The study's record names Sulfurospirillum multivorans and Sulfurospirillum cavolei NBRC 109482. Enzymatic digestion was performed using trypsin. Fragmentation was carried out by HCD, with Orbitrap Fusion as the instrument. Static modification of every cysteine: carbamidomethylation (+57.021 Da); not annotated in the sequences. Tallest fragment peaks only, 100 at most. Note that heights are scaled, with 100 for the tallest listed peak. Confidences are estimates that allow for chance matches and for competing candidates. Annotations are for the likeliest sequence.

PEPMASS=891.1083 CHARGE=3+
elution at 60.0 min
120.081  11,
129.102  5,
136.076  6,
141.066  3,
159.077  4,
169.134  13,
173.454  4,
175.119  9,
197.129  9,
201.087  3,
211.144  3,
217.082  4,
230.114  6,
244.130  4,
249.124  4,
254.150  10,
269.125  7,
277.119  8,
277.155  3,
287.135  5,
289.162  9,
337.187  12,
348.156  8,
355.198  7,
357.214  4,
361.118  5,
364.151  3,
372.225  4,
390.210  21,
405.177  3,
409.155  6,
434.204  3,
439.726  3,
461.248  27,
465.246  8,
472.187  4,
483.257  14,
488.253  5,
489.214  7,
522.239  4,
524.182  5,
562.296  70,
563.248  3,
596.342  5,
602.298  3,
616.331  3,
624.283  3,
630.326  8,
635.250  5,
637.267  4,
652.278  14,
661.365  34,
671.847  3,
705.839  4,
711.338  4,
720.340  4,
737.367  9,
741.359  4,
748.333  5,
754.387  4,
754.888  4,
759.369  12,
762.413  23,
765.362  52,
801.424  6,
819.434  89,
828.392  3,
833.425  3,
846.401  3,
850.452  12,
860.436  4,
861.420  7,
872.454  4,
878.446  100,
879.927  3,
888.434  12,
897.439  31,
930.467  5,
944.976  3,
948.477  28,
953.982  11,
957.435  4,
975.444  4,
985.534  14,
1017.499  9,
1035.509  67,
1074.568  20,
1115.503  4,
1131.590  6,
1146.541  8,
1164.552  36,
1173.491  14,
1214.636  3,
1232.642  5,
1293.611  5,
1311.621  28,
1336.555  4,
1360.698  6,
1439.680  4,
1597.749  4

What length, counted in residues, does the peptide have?
It contains 24 residues.

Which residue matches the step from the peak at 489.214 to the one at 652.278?
The distance between the peaks is 163.064, which fits the residue mass of tyrosine (Y), 163.063.

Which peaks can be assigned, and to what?
175.119 (y1+) | 289.162 (y2+) | 390.210 (y3+) | 461.248 (y4+) | 562.296 (y5+) | 661.365 (y6+) | 762.413 (y7+) | 819.434 (y8+) | 948.477 (y9+) | 1035.509 (y10+) | 1164.552 (y11+) | 1311.621 (y12+) | 1439.680 (y13+) | 720.340 (y13++) | 1597.749 (y15+) | 897.439 (y17++) | 953.982 (y18++) | 244.130 (b2+) | 489.214 (b4+) | 652.278 (b5+) | 765.362 (b6+) | 878.446 (b7+) | 439.726 (b7++) | 488.253 (b8++) | 1074.568 (b9+) | 1131.590 (b10+) | 1232.642 (b11+) | 1360.698 (b12+) | 754.387 (b13++) | 801.424 (y8-H2O+) | 930.467 (y9-H2O+) | 1017.499 (y10-H2O+) | 1146.541 (y11-H2O+) | 1293.611 (y12-H2O+) | 711.338 (y13-H2O++) | 888.434 (y17-H2O++) | 944.976 (y18-H2O++) | 472.187 (b4-NH3+) | 635.250 (b5-NH3+) | 748.333 (b6-NH3+) | 860.436 (b7-H2O+) | 861.420 (b7-NH3+) | 1214.636 (b11-H2O+) | 671.847 (b12-H2O++) | 624.283 (a5+) | 737.367 (a6+) | 850.452 (a7+) | 141.066 (internal GT-H2O) | 159.077 (internal GT) | 169.134 (internal PV-CO) | 197.129 (internal PV) | 211.144 (internal LP) | 217.082 (internal ES) | 230.114 (internal TQ) | 249.124 (internal FE-CO) | 254.150 (internal PVG) | 269.125 (internal GTQ-H2O) | 277.119 (internal FE) | 277.155 (internal YI) | 287.135 (internal GTQ) | 355.198 (internal PVGT) | 361.118 (internal DNM) | 364.151 (internal FES) | 405.177 (internal QFE) | 409.155 (internal NMY) | 434.204 (internal GTQF) | 483.257 (internal PVGTQ) | 522.239 (internal NMYI) | 524.182 (internal DNMY) | 630.326 (internal PVGTQF) | 120.081 (imm F) | 136.076 (imm Y) | 754.888 (b13++ M+1)

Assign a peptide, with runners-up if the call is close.
1. KDNMYILPVGTQFESEGTVTATNR	0.99

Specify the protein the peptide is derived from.
Formate dehydrogenase, catalytic subunit alpha FdhA (fdhA3, A0AA86AQU3, Sulfurospirillum multivorans), residues 506 to 529.

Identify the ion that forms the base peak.
The peak at m/z 878.446 comes from b7+, that is, the first 7 residues (KDNMYIL), charge 1+.

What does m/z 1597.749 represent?
mz=1597.749; ion=y15+; description=the last 15 residues (GTQFESEGTVTATNR), charge 1+